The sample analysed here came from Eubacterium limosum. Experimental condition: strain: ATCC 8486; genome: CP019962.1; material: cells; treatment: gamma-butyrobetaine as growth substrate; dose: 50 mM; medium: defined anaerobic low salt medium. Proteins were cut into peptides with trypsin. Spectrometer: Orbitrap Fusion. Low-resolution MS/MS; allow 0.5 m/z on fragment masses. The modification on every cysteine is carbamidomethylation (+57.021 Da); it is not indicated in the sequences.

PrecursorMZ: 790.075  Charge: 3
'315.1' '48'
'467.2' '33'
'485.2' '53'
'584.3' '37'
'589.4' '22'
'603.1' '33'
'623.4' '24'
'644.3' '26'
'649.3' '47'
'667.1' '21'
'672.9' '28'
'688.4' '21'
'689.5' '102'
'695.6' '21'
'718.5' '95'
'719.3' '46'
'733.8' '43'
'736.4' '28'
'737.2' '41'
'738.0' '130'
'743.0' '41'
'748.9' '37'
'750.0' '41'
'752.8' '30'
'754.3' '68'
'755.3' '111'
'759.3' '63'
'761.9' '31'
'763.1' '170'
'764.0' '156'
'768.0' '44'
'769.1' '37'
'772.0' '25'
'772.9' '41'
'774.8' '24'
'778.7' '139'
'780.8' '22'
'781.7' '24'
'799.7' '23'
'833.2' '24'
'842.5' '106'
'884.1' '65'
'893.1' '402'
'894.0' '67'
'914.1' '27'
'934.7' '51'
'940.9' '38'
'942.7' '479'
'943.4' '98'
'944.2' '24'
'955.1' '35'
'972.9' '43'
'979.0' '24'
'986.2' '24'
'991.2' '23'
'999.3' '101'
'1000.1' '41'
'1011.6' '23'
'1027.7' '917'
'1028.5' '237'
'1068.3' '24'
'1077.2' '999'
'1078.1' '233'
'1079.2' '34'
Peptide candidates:
#1 SQVGLVTCTAIDEYLDNTIKK: fairly high
PTMs: only the fixed ones
Molecular formula: C102H170N26O36S
Calculated mass: 2367.1992 Da
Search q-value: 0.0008
Measured neutral mass: 2367.203 Da
Peaks accounted for: 842.5 -> y14²⁺; 893.1 -> y15²⁺; 942.7 -> y16²⁺; 999.3 -> y17²⁺; 1027.7 -> y18²⁺; 1077.2 -> y19²⁺; 315.1 -> b3; 485.2 -> b5; 584.3 -> b6; 755.3 -> y20-H2O³⁺; 467.2 -> b5-H2O; 718.5 -> y6 or y19³⁺